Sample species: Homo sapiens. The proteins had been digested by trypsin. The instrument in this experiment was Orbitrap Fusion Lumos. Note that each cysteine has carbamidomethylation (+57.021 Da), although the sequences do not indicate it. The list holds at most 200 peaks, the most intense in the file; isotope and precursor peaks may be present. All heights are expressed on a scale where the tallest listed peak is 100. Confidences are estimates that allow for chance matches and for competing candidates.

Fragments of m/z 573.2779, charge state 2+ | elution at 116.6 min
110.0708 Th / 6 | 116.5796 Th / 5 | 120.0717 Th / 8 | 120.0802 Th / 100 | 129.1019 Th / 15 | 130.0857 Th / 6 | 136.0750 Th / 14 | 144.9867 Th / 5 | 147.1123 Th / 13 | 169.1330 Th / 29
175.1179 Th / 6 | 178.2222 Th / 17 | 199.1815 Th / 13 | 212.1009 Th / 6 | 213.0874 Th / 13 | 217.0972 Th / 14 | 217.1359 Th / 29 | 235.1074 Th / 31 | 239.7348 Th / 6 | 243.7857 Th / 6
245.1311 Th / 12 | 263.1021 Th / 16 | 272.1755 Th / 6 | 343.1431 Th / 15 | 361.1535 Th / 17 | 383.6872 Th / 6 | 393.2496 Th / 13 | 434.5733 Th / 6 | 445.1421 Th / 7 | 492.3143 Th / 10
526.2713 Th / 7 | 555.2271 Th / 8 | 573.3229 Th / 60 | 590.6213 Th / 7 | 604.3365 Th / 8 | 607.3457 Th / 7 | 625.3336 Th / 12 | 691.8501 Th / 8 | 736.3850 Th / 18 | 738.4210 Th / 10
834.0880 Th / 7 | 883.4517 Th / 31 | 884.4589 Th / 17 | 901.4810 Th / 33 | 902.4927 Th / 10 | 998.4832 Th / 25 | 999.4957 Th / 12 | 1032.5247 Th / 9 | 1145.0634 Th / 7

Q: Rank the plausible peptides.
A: FDFEDVFVK - 0.99

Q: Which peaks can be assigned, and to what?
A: 120.08 imm F; 129.10 y1-H2O; 130.09 y1-NH3; 147.11 y1; 235.11 a2; 263.10 b2; 393.25 y3; 492.31 y4; 607.35 y5; 736.39 y6; 883.45 y7; 884.46 y7 13C; 998.48 y8

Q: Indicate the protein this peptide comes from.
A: NADH dehydrogenase [ubiquinone] 1 alpha subcomplex subunit 9, mitochondrial (NDUFA9, Q16795), residues 139 to 147.

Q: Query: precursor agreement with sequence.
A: Error in ppm: -2.5 (calculated m/z 573.2793).